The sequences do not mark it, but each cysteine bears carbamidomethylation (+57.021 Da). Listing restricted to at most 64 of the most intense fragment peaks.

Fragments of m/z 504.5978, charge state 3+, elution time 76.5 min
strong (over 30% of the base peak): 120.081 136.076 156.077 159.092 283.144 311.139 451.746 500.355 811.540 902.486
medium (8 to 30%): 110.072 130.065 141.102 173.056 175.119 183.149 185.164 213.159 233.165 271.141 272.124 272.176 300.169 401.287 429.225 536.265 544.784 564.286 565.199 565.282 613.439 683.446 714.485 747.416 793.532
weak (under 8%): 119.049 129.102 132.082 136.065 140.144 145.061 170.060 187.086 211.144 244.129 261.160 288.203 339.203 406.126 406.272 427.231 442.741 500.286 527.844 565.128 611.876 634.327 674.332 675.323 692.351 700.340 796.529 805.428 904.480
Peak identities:
- H immonium, 110.07
- F immonium, 120.08
- Y immonium, 136.08
- y1, 156.08
- W immonium, 159.09
- PL-CO internal, 183.15
- PL internal, 211.14
- FL-CO internal, 233.17
- FL internal, 261.16
- LW-CO internal, 272.18
- a2, 283.14
- LW internal, 300.17
- b2, 311.14
- PLQ internal, 339.20
- y4, 427.23
- y8-H2O^2+, 442.74
- y8^2+, 451.75
- y9-NH3^2+, 536.27
- y9^2+, 544.78
- y5, 564.29
- PLQHGT internal, 634.33
- y6-H2O, 674.33
- y6-NH3, 675.32
- y6, 692.35
- y7, 805.43
- y8, 902.49
Candidate sequences:
#1 YFLWPLQHGTLH 99%
Mods: none
Elemental formula: C75H102N18O16
Precursor error: -0.4 ppm
From protein: Ribosyldihydronicotinamide dehydrogenase [quinone] (NQO2, P16083)
Organism: Homo sapiens

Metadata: The biological material was derived from Homo sapiens. Sample details: strain: Jurkat; extract: K-GG peptide immunoprecipitation; method: SILAC triple labelling (light/medium/heavy), basic reversed-phase fractionation; fraction: basic reversed-phase fraction 4. Fragmented by HCD.